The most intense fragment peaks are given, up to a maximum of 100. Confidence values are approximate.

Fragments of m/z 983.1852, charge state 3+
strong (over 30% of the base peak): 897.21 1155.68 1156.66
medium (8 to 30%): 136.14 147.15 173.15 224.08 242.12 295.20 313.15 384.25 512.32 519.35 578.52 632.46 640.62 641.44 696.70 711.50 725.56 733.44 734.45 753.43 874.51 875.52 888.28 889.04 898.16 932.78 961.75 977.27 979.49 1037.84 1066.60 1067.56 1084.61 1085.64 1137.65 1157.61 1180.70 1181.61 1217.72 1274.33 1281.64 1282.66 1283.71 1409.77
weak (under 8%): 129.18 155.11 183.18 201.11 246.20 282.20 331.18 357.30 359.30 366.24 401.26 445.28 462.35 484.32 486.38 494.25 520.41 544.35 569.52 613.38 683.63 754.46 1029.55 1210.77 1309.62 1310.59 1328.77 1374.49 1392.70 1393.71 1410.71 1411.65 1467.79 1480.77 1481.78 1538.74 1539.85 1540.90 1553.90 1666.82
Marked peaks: y1 = 147.15 | y2 = 246.20 | y3 = 359.30 | y4 = 462.35 | y5 = 519.35 | y6 = 632.46 | y7 = 733.44 | y9 = 979.49 | y10 = 1066.60 | y11 = 1180.70 | y12 = 1281.64 | y13 = 1409.77 | y14 = 1480.77 | y18++ = 897.21 | y21++ = 1037.84 | b3 = 331.18 | b7 = 711.50 | b8 = 874.51 | b9++ = 486.38 | b10 = 1084.61 | b11 = 1155.68 | b11++ = 578.52 | b15 = 1467.79 | b16 = 1538.74 | b17 = 1666.82 | y1-H2O = 129.18 | y4-NH3 = 445.28 | b3-H2O = 313.15 | b11-H2O = 1137.65 | b15-H2O++ = 725.56 | y19++ or b19-H2O++ = 932.78 | parent-H2O+++ = 977.27 | imm Y = 136.14 | y5 isotope = 520.41 | b8 isotope = 875.52 | y10 isotope = 1067.56 | b10 isotope = 1085.64 | b11 isotope = 1156.66 | y11 isotope = 1181.61 | y12 isotope = 1282.66 | y13 isotope = 1410.71 | y14 isotope = 1481.78 | b16 isotope = 1539.85
ID: KTTPPSVYPLAPGSAAQTNSM[Oxidation]VTLGCLVK, secure
Mods: oxidation on M21
Explained intensity: 66%
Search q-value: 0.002
Measured neutral mass: 2946.534 Da
Peptide ends: one end was not made by the enzyme
Residues the ladder does not order: K1-T3, P4-V7, P12-A15, M21-V22

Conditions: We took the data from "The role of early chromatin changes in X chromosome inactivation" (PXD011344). The sample was prepared from Mus musculus. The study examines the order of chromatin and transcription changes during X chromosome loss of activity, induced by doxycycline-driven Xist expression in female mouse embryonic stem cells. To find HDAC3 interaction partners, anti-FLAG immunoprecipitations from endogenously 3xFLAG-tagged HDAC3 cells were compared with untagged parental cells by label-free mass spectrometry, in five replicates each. Conditions of this sample: strain: TX1072 female embryonic stem cell line or derived clone; material: embryonic stem cell nuclear extract; extract: anti-FLAG immunoprecipitation, on-bead digest. The enzyme used for digestion was trypsin. Instrument used: Orbitrap Fusion. Fragmentation used: HCD. MS2 resolution: low (0.5 m/z tolerance).